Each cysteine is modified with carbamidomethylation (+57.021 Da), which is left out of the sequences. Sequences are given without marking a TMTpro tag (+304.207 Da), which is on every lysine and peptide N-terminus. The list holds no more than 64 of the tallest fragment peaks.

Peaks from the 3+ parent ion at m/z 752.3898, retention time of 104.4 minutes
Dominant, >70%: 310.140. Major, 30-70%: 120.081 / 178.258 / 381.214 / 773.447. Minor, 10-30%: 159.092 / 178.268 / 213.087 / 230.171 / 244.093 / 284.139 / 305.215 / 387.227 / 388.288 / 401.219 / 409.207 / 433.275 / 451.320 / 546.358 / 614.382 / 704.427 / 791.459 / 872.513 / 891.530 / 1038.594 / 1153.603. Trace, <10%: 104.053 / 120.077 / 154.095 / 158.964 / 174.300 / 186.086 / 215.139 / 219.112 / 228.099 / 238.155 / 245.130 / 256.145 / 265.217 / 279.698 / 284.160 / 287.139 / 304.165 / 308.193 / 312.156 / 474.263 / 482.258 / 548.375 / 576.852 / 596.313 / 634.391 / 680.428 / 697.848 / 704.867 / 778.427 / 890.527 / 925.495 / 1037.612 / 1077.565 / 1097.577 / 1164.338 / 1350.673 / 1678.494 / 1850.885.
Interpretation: GALSASVFSEGQTLDSPWV (90%)
Modifications: only the fixed ones
Calculated monoisotopic mass: 2254.1442 Da
Precursor mass error: +1.5 ppm
Share of listed intensity explained: 26%
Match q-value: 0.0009
From protein: Methylthioribose-1-phosphate isomerase (Mri1, Q9CQT1)
Protein's organism: Mus musculus
Measured neutral mass: 2254.148 Da
Fragment assignments:
120.081 → imm F
159.092 → imm W
304.165 → y2
305.215 → cleaved tag
401.219 → y3
433.275 → b2
546.358 → b3
704.427 → b5
773.447 → b6-H2O
791.459 → b6
872.513 → b7-H2O
890.527 → b7

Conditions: The sample under study is from Mus musculus. Experimental condition: material: heart. The protease here was trypsin. Which instrument and fragmentation? Orbitrap Fusion Lumos and HCD.